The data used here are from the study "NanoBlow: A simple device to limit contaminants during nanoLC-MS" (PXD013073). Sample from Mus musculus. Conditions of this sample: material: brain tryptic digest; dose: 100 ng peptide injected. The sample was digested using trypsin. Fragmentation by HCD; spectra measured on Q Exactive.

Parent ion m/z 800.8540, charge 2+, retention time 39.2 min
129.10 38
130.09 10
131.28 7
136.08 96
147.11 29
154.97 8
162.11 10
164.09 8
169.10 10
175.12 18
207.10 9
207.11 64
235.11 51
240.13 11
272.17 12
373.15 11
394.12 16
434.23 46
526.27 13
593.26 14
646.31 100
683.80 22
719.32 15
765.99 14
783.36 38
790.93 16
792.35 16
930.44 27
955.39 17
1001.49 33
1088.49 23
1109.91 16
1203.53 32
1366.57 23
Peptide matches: {"YAYDSAFHPDTGEK": "99%"}
Formula: C72H97N17O25
Explained intensity: 74%
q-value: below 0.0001
From protein: Sideroflexin-1 (Sfxn1, Q99JR1)
Protein's organism: Mus musculus
Residues whose order the peaks leave open: S5-A6, P9-D10, T11-E13
Peak assignments: 646.31 y6; 136.08 imm(Y); 207.11 a2; 235.11 b2; 434.23 y4; 783.36 y7; 129.10 y1-18; 1203.53 y11; 147.11 y1; 930.44 y8; 1088.49 y10; 1366.57 y12; 683.80 y12^2; 955.39 b8; 719.32 y13^2; 593.26 y11-18^2; 130.09 y1-17